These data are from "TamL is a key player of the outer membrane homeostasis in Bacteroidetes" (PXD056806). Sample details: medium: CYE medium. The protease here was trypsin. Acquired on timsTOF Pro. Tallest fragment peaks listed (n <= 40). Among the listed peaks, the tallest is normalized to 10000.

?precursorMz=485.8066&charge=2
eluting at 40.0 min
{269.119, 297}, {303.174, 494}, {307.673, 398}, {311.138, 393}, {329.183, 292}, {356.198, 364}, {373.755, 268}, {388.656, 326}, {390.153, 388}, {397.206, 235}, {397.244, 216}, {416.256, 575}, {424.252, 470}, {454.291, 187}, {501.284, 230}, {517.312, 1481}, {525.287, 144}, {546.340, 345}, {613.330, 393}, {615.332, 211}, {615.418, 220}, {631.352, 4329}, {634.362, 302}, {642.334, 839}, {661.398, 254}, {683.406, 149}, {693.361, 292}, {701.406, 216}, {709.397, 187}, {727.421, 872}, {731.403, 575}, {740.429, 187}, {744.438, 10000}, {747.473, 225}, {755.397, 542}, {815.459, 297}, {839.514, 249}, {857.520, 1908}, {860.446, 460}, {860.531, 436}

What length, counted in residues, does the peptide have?
8 residues long.

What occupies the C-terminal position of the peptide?
Arginine, i.e. R.

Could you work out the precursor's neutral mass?
969.599 Da, where the mass equals 2 times (m/z − 1.00728).

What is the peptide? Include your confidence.
IIINTIQR
Estimated probability: 0.99

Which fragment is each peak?
y2 = 303.174, y3 = 416.256, y4 = 517.312, y5 = 631.352, y6 = 744.438, y7 = 857.520, y5-H2O = 613.330, y6-NH3 = 727.421, y7-H2O = 839.514, int. INT = 329.183

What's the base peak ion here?
The peak at m/z 744.438 is assigned to y6, which represents the last 6 residues (INTIQR), charge 1+.

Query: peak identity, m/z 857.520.
The signal at m/z 857.520 corresponds to y7, namely the last 7 residues (IINTIQR), charge 1+.

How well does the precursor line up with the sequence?
The calculated value is m/z 485.8058, and the resulting error is +1.6 ppm.

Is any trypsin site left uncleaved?
Missed cleavages: none.